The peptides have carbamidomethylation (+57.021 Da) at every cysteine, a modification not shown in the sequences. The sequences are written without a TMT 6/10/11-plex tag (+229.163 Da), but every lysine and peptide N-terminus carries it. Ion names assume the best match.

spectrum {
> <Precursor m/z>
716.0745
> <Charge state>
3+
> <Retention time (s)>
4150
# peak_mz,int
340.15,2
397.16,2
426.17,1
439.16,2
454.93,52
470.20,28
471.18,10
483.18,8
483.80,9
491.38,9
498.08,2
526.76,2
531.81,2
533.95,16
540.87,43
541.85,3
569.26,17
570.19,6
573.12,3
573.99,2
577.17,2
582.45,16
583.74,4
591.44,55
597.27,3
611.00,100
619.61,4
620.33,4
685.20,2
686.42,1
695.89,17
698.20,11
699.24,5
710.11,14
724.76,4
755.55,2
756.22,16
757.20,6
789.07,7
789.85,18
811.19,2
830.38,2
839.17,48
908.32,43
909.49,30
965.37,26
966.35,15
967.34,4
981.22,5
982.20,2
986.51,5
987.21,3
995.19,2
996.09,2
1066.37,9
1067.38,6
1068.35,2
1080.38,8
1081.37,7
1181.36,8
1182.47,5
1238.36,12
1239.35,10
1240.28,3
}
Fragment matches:
454.93 y8^2+ or b2
470.20 y4
471.18 y4 13C
483.18 y9^2+
533.95 y10^2+
540.87 b8^2+
569.26 y5
570.19 y5 13C
591.44 b9^2+
619.61 b10^2+
685.20 b4
695.89 y13^2+
698.20 y6
699.24 y6 13C
710.11 parent-H2O^3+
724.76 b12^2+
756.22 b5
757.20 b5 13C
789.85 b13^2+
839.17 b14^2+
908.32 y8
909.49 y8 13C
965.37 y9
966.35 y9 13C
981.22 b7
982.20 b7 13C
986.51 b17^2+
1066.37 y10
1067.38 y10 13C
1080.38 b8
1081.37 b8 13C
1181.36 b9
1182.47 b9 13C
1238.36 b10
1239.35 b10 13C
ID: PQTEAPQVTGPIEVPVVR
Assignment confidence: very high
Next best: none in contention
Formula: C93[13C]4H161N24[15N]O29; Calculated mass: 2145.1997 Da; Precursor error: +0.9 ppm; Taxon: Mus musculus; Observed mass: 2145.202 Da; Residues whose order the peaks leave open: P1-E4, P6-Q7, P11-I12, P15-V17

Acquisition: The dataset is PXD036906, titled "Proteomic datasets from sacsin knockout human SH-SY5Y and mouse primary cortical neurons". Species of origin: Mus musculus. Proteins were cut into peptides with trypsin. Fragmentation by CID. MS2 resolution: low (0.5 m/z tolerance).